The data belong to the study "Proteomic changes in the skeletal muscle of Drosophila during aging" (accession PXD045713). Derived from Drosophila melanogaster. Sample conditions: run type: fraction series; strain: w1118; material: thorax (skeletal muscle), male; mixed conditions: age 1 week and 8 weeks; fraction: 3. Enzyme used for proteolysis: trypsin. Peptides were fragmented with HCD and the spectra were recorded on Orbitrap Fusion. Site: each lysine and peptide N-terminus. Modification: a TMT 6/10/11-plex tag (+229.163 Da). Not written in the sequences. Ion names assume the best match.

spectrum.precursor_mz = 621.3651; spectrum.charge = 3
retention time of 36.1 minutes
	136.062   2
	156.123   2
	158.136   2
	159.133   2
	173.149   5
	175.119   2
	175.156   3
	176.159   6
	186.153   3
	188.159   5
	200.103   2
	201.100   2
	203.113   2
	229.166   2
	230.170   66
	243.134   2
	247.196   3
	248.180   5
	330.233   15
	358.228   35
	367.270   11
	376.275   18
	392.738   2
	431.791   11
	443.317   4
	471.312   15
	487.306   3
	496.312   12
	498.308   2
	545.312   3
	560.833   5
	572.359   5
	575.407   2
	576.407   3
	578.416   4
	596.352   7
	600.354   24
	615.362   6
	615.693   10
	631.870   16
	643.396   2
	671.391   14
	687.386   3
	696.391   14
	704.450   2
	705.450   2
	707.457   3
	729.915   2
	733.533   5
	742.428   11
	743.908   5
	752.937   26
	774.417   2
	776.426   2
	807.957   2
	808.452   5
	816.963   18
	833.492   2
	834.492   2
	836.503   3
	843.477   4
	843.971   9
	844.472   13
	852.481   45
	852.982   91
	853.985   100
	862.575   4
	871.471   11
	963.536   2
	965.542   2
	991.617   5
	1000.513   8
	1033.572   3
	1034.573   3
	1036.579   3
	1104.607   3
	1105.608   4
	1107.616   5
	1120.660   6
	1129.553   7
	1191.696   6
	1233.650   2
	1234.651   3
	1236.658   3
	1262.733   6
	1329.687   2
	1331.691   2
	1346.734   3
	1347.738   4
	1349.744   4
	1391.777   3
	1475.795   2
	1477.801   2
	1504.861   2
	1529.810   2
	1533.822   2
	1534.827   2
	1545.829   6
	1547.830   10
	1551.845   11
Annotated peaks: y1 at 376.275, y2 at 733.533, y2++ at 367.270, y3 at 862.575, y3++ at 431.791, y4 at 991.617, y4++ at 496.312, y5 at 1120.660, y5++ at 560.833, y6 at 1191.696, y6++ at 596.352, y7 at 1262.733, y7++ at 631.870, y8 at 1391.777, y8++ at 696.391, y9 at 1504.861, y9++ at 752.937, b1 at 358.228, b2 at 471.312, b3 at 600.354, b4 at 671.391, b5 at 742.428, b6 at 871.471, b7 at 1000.513, b8 at 1129.553, b9++ at 743.908, y4-H2O++ at 487.306, y8-H2O++ at 687.386, a1 at 330.233, a2 at 443.317, a3 at 572.359, a4 at 643.396, a6 at 843.477, p-H2O+++ at 615.362, p-NH3+++ at 615.693, intact tag at 230.170
Interpretation: QLEAAEEEKK 99%
PTMs: only the fixed ones | Molecular formula: C73[13C]12H143N16[15N]3O26 | Theoretical neutral mass: 1861.0765 Da | Precursor error: -1.6 ppm | Bonds covered: 9 of 9 | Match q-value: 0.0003 | Order taken from the database: none